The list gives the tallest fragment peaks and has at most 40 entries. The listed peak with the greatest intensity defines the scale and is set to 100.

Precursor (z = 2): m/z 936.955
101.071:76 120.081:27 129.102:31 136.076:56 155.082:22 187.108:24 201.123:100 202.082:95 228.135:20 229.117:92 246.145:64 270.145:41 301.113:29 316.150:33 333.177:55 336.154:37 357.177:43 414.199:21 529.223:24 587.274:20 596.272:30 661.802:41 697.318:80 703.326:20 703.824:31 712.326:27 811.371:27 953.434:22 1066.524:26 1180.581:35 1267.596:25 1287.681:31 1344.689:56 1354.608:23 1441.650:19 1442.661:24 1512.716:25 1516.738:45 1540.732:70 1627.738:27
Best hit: DLQGDGPGGRLNSSSVSNL, very high
Molecular formula: C75H125N25O31
Theoretical neutral mass: 1871.8973 Da
Bond coverage: 13 of 18
Source protein: Ras/Rap GTPase-activating protein SynGAP (SYNGAP1, Q96PV0)
Order not fixed by the main ion series: D1-L2, P7-R10, N18-L19
Marked peaks:
101.071 Imm-Q
155.082 int(GP)
187.108 int(SV)
201.123 a2
202.082 int(NS)
228.135 y2-H2O
229.117 b2
246.145 y2
301.113 int(QGD)
316.150 y3-NH3
333.177 y3
357.177 b3
414.199 b4
529.223 b5
712.326 b15-H2O^2+
953.434 b10
1066.524 b11
1180.581 b12
1267.596 b13
1287.681 y13
1344.689 y14
1354.608 b14
1441.650 b15
1442.661 y15-NH3
1516.738 y16
1540.732 b16
1627.738 b17

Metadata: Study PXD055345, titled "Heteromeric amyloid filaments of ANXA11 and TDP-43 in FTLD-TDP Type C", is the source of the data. The sample was taken from Homo sapiens. Recorded for this sample: material: prefrontal cortex, sarkosyl-insoluble filament extract; clinical group: FTLD-TDP type C; extract: sarkosyl-insoluble, chymotrypsin digest; fraction: 2. Cleaved with chymotrypsin. Spectra from Q Exactive Plus, fragmentation method HCD.